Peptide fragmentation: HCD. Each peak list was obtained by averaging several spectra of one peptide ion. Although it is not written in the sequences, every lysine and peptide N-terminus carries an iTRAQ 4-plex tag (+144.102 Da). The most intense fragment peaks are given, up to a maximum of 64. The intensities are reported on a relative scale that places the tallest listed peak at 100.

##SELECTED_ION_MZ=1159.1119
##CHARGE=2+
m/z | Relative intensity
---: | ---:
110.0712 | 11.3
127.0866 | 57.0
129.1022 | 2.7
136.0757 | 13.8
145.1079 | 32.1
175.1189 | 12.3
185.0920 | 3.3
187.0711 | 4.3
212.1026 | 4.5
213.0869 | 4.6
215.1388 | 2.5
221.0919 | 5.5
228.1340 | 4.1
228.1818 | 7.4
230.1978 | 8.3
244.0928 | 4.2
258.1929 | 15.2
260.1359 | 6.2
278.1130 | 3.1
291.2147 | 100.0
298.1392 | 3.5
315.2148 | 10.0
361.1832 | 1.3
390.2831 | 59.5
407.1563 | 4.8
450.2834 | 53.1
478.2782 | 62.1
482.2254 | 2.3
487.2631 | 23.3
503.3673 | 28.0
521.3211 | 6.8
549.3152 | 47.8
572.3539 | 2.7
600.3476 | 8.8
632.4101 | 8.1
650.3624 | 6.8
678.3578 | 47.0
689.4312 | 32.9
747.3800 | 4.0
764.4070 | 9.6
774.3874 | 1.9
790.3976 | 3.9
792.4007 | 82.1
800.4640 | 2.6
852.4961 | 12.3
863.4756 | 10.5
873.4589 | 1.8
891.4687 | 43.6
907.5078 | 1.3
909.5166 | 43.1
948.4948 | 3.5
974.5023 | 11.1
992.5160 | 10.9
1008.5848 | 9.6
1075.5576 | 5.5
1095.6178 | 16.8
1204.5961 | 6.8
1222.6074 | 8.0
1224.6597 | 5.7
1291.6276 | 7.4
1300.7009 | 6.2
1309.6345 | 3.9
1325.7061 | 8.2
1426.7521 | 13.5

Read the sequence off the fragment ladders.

The precursor, m/z 1159.1119 with charge state 2+, has neutral mass 2316.209 Da.

Series: y; read from: C-terminus; start: water plus a proton (19.018):
y1 291.2147: +272.1969 = K(+144.10)
y2 390.2831: +99.0684 = V
y3 503.3673: +113.0842 = L/I
y4 632.4101: +129.0428 = E
y5 689.4312: +57.0211 = G
y6 852.4961: +163.0649 = Y
y7 909.5166: +57.0205 = G
y8 1008.5848: +99.0682 = V
y9 1095.6178: +87.0330 = S
y10 1224.6597: +129.0419 = E
y11 1325.7061: +101.0464 = T
y12 1426.7521: +101.0460 = T
Gap between the last y ion and the whole peptide (MH+): 890.46 = a gap (residues unknown)

The b series is read from the N-terminus and starts from a proton (1.007):
b1 258.1929: +257.1856 = L/I with the terminal +144.10
b2 315.2148: +57.0219 = G
b3 478.2782: +163.0634 = Y
b4 549.3152: +71.0370 = A
b5 678.3578: +129.0426 = E
b6 792.4007: +114.0429 = N
b7 891.4687: +99.0680 = V
b8 992.5160: +101.0473 = T
b10 1222.6074: +230.0914 = a gap that could be E + T, or M + V
b11 1309.6345: +87.0271 = S

It matches LGYAENVTTESVGYGEIVK, which is 2316.209 Da by calculation. The mass differences alone cannot distinguish L from I.

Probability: 0.99
Peak annotations:
| m/z | ion |
|---|---|
| 291.2147 | y1 |
| 390.2831 | y2 |
| 503.3673 | y3 |
| 632.4101 | y4 |
| 689.4312 | y5 |
| 852.4961 | y6 |
| 909.5166 | y7 |
| 1008.5848 | y8 |
| 1095.6178 | y9 |
| 1224.6597 | y10 |
| 1325.7061 | y11 |
| 1426.7521 | y12 |
| 258.1929 | b1 |
| 315.2148 | b2 |
| 478.2782 | b3 |
| 549.3152 | b4 |
| 678.3578 | b5 |
| 792.4007 | b6 |
| 891.4687 | b7 |
| 992.5160 | b8 |
| 1222.6074 | b10 |
| 1309.6345 | b11 |
| 774.3874 | b6-H2O |
| 873.4589 | b7-H2O |
| 974.5023 | b8-H2O |
| 1075.5576 | b9-H2O |
| 1204.5961 | b10-H2O |
| 1291.6276 | b11-H2O |
| 230.1978 | a1 |
| 450.2834 | a3 |
| 521.3211 | a4 |
| 650.3624 | a5 |
| 764.4070 | a6 |
| 863.4756 | a7 |
| 187.0711 | internal GE |
| 221.0919 | internal GY |
| 244.0928 | internal EN |
| 278.1130 | internal GYG |
| 407.1563 | internal GYGE |
| 136.0757 | imm Y |
| 145.1079 | whole tag |